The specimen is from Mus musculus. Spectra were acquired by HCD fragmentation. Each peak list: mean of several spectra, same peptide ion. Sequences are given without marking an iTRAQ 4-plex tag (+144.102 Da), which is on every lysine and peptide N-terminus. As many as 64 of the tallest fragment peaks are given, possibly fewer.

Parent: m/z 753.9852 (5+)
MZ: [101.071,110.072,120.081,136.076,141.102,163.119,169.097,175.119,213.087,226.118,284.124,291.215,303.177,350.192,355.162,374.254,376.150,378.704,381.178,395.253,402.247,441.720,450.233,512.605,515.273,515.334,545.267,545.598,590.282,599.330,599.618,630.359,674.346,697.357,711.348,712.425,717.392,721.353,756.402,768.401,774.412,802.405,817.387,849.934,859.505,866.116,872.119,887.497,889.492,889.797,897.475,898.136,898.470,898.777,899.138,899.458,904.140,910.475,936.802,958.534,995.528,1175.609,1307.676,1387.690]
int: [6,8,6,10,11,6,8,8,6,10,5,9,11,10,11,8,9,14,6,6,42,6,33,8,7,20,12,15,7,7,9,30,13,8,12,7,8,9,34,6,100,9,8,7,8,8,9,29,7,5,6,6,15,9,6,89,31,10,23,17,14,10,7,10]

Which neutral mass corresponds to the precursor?
Applying (m/z − 1.00728) × 5 yields 3764.890 Da.

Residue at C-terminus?
It is arginine (R).

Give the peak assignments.
175.119 -> y1 +R; 674.346 -> y5; 802.405 -> y6 +Q; 899.458 -> y7 +P; 450.233 -> y7++; 1175.609 -> y9 +YI; 1387.690 -> y11 +PD; 897.475 -> y14++ +RLH; 995.528 -> y16++ +PV; 936.802 -> y24+++; 303.177 -> b2 +SA; 402.247 -> b3 +V; 515.334 -> b4 +L; 630.359 -> b5 +D; 717.392 -> b6 +S; 774.412 -> b7 +G; 887.497 -> b8 +L; 958.534 -> b9 +A; 441.720 -> y7-NH3++; 756.402 -> b7-H2O; 374.254 -> a3; 859.505 -> a8; 141.102 -> internal AP-CO; 169.097 -> internal AP; 213.087 -> internal PD; 226.118 -> internal PQ; 284.124 -> internal PGE; 355.162 -> internal PQE; 376.150 -> internal PDY; 381.178 -> internal PPGE; 101.071 -> imm Q; 110.072 -> imm H; 136.076 -> imm Y

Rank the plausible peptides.
SAVLDSGLAPPGEAVTS(+79.97)PVRLHPDYIPQEELQR
Estimated confidence: 90%
Other candidates: SAVLDSGLAPPGEAVT(+79.97)SPVRLHPDYIPQEELQR 5%
The doubt is over which residue is modified.

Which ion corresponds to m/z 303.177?
The signal at m/z 303.177 is annotated b2: the first 2 residues (SA), charge 1+.

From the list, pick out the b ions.
b2, b3, b4, b5, b6, b7, b8 and b9.

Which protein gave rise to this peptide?
MICAL-like protein 2 (Micall2, Q3TN34), residues 816 to 848.

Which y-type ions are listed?
y1, y5, y6, y7, y9, y11, y14, y16 and y24.